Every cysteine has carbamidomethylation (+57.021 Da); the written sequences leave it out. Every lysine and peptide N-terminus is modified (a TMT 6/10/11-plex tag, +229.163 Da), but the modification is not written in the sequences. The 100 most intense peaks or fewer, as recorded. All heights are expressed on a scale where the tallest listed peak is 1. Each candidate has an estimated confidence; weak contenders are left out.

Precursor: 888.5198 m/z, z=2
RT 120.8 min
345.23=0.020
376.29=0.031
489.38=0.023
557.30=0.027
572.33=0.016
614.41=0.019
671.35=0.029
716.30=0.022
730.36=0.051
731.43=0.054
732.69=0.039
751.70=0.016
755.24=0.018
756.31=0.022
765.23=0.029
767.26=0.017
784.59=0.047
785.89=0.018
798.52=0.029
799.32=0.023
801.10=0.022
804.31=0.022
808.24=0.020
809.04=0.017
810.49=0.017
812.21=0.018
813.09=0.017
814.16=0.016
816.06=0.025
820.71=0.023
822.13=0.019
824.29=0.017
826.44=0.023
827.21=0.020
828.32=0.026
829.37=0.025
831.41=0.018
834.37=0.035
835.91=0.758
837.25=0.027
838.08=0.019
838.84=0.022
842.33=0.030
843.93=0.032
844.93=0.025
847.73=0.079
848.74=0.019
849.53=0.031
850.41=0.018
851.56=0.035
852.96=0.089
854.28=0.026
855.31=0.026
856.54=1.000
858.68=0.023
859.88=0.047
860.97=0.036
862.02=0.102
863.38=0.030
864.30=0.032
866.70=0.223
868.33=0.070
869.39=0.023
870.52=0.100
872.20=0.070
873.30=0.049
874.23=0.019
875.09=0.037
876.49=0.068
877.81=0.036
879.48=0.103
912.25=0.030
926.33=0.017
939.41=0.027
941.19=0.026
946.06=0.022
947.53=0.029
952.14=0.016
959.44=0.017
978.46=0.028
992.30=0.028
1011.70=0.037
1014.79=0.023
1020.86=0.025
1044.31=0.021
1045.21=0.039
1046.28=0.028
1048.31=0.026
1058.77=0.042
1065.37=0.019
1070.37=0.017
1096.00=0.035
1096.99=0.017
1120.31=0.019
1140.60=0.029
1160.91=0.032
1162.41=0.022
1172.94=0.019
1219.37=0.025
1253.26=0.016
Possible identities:
#1 DIVNLQVEM[+15.9949]IK (confidence 90%)
PTMs: oxidation on M9 | Formula: C73[13C]8H140N16[15N]2O23S | Mass error: -1.0 ppm | Intensity explained: 7% | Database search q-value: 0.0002 | Organism: Homo sapiens | Precursor neutral mass: 1775.025 Da
Annotated peaks: 345.23 b1 | 376.29 y1 | 489.38 y2 | 557.30 b3 | 671.35 b4 | 784.59 b5 | 879.48 precursor-H2O++ | 1011.70 b7 | 1140.60 b8

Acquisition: Sample origin: Homo sapiens. Recorded for this sample: run type: fraction series; material: hiPSC-derived pancreatic endocrine cells and adult pancreatic islets (mixed in TMT pool); extract: basic pH reversed-phase peptide fraction. Proteolysis was carried out with trypsin. Data were collected with CID fragmentation on Orbitrap Fusion. Fragment tolerance: 0.5 m/z.